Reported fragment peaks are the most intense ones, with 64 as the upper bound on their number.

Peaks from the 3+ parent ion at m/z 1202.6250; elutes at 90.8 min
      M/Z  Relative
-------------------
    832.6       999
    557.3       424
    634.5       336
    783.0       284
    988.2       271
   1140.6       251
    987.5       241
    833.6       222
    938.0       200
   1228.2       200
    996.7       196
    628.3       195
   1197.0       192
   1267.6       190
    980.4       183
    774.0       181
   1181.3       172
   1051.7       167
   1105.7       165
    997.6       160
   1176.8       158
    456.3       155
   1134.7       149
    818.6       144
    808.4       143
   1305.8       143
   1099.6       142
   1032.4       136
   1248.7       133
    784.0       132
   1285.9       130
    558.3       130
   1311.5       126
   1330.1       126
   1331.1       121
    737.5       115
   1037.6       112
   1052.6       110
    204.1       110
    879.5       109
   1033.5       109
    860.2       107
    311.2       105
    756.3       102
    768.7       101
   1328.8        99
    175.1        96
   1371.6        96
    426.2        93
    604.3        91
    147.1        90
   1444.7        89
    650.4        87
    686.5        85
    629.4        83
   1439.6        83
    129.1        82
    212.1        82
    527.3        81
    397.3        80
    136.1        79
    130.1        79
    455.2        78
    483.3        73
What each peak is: 147.1 [y1] | 456.3 [y4] | 527.3 [y5] | 996.7 [y10] | 1371.6 [y13] | 686.5 [y13++] | 1037.6 [b9] | 1267.6 [b11] | 634.5 [b11++] | 783.0 [b14++] | 832.6 [b15++] | 988.2 [b18++] | 1305.8 [b23++] | 129.1 [a1 or y1-H2O] | 1197.0 [prec-H2O+++] | 136.1 [immonium Y] | 997.6 [y10 13C]
Top hit: RQGPPHINHDDPSLVPN(deam)VPYFDLPAGLMAPLVK (40%) or RQGPPHINHDDPSLVPNVPYFDLPAGLMAPLVK picked at isotope +1 (20%)

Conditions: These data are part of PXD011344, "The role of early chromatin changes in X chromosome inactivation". organism=Mus musculus. Digestion protease: trypsin. These are HCD spectra acquired on Orbitrap Fusion. Fragments were measured at unit resolution, so match them within 0.5 m/z.